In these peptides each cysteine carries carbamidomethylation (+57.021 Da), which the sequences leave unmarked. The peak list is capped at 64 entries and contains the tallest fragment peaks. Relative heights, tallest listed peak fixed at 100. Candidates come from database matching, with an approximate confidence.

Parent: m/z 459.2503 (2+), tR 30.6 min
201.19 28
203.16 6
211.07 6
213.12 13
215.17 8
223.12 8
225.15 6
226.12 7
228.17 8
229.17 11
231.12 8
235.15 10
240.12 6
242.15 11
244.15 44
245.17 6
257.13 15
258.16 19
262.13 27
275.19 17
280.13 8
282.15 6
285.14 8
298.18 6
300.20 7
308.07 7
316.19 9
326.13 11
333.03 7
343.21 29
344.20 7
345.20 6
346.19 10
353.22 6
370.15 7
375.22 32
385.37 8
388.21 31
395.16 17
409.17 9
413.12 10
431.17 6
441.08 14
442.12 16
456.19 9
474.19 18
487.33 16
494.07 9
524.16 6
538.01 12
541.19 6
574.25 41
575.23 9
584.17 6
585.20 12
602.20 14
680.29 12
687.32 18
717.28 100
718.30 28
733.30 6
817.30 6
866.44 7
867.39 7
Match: SLDQVLDK
Estimated probability: 99%
PTMs: none
Elemental formula: C39H68N10O15
Monoisotopic mass: 916.4866 Da
Precursor error: -0.6 ppm
Matched intensity: 37%
Backbone bonds with an ion: 5 of 7
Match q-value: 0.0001
Measured neutral mass: 916.486 Da
What each peak is: 201.19: b_2, 244.15: y_2-H2O, 262.13: y_2, 298.18: b_3-H2O, 316.19: b_3, 375.22: y_3, 456.19: y_4-H2O, 474.19: y_4, 584.17: y_5-H2O, 602.20: y_5, 717.28: y_6, 718.30: y_6 iso1

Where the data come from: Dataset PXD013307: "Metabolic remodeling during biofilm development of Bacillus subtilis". Organism of origin: Bacillus subtilis subsp. subtilis NCIB 3610 = ATCC 6051 = DSM 10. Sample details: strain: NCIB 3610; material: pellicle biofilm cells; time: 32 h. Proteins were subjected to digestion with trypsin. Fragmentation was carried out by HCD. The fragment scans are low resolution (about ±0.5 m/z).